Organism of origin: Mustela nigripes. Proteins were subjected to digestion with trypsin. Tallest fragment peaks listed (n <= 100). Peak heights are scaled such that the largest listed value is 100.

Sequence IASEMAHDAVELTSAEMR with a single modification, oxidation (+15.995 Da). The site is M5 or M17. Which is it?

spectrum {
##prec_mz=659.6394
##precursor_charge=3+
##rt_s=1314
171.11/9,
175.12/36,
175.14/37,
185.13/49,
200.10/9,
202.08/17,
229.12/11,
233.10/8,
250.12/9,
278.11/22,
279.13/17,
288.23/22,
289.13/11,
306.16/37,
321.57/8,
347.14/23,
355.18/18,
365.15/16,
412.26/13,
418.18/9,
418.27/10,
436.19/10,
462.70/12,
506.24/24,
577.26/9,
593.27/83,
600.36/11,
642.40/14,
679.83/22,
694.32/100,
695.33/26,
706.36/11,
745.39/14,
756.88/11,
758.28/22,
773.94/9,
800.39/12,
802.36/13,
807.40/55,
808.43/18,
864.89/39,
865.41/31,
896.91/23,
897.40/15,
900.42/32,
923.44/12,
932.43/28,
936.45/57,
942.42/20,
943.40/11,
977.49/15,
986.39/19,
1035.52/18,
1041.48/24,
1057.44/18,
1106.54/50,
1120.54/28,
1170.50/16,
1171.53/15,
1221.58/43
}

The position is M5, as in IASEM[+15.9949]AHDAVELTSAEMR. The assignment to M5 agrees with y5 at 593.27, y6 at 694.32 and y8 at 936.45, while the assignment to M17 does not.

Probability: 99%
Fragment matches: 175.12 [y1] | 306.16 [y2] | 506.24 [y4] | 593.27 [y5] | 694.32 [y6] | 807.40 [y7] | 936.45 [y8] | 1035.52 [y9] | 1106.54 [y10] | 1221.58 [y11] | 679.83 [y12(2+)] | 896.91 [y16(2+)] | 932.43 [y17(2+)] | 185.13 [b2] | 436.19 [b8(2+)] | 942.42 [b9] | 1041.48 [b10] | 1170.50 [b11] | 289.13 [y2-17] | 418.18 [y3-17] | 900.42 [y17-64(2+)] | 462.70 [b9-18(2+)] | 171.11 [int. AV] | 229.12 [int. VE]